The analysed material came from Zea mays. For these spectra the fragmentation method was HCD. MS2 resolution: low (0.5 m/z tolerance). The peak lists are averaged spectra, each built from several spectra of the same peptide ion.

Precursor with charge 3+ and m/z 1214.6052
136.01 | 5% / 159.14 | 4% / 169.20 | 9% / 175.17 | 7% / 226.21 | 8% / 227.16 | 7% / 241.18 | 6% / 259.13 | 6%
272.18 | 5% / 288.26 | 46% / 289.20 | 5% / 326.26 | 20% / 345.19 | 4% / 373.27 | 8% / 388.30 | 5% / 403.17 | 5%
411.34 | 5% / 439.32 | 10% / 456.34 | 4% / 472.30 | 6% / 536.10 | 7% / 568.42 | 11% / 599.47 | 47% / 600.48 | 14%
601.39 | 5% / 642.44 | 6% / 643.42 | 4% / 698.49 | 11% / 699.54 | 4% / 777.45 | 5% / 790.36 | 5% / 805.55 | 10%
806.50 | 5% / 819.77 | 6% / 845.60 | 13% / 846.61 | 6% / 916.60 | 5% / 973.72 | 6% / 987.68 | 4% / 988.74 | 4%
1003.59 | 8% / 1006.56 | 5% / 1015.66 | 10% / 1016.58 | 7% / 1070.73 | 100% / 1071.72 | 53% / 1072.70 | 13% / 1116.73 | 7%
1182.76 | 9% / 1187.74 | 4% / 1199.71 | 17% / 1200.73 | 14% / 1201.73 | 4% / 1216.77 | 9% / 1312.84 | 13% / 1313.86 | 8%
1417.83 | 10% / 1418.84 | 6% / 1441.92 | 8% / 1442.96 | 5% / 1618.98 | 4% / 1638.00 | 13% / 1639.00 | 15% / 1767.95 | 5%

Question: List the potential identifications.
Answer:
* WLADRYPLTVSDAEEEEPVELEPGAFVPVDLR | confident

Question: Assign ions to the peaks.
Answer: y1 175.17 | y2 288.26 | y5 599.47 | y6 698.49 | y7 845.60 | y8 916.60 | y9 973.72 | y10 1070.73 | y10++ 536.10 | y11 1199.71 | y12 1312.84 | y13 1441.92 | y15 1638.00 | y15++ 819.77 | b5 642.44 | b6 805.55 | b8 1015.66 | b9 1116.73 | b12 1417.83 | y11-NH3 1182.76 | a8 987.68 | a10 1187.74 | y5 M+1 600.48 | y6 M+1 699.54 | b6 M+1 806.50 | y7 M+1 846.61 | b8 M+1 1016.58 | y10 M+1 1071.72 | y11 M+1 1200.73 | y12 M+1 1313.86 | b12 M+1 1418.84 | y13 M+1 1442.96 | y15 M+1 1639.00